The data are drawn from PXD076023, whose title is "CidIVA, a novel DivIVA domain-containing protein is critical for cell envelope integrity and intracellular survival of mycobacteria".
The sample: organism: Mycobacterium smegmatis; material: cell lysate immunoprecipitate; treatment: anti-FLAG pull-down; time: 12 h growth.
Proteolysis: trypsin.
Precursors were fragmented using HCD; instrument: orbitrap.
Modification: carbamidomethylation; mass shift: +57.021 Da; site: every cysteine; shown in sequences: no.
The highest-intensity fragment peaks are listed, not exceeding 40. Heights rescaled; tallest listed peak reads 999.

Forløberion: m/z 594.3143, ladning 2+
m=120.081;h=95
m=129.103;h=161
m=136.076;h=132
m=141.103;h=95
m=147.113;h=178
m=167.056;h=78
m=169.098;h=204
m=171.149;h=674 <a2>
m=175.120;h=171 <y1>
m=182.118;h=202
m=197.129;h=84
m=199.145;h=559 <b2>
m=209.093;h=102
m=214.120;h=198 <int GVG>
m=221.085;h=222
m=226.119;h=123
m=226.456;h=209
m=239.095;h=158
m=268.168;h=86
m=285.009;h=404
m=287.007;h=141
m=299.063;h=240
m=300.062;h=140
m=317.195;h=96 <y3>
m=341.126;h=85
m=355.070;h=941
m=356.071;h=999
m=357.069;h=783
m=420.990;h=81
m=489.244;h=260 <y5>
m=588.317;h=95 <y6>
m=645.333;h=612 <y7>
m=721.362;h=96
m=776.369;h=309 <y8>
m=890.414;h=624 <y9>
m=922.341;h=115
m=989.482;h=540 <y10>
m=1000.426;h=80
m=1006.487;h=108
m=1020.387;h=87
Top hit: VVVNMGVGDAAR - 0.99
Modifications: none | Molecular formula: C49H86N16O16S | Theoretical neutral mass: 1186.6128 Da | Error: +1.0 ppm | Intensity explained: 39% | Cleavages seen: 8 of 11 | Stretches of unproven order: G8-D9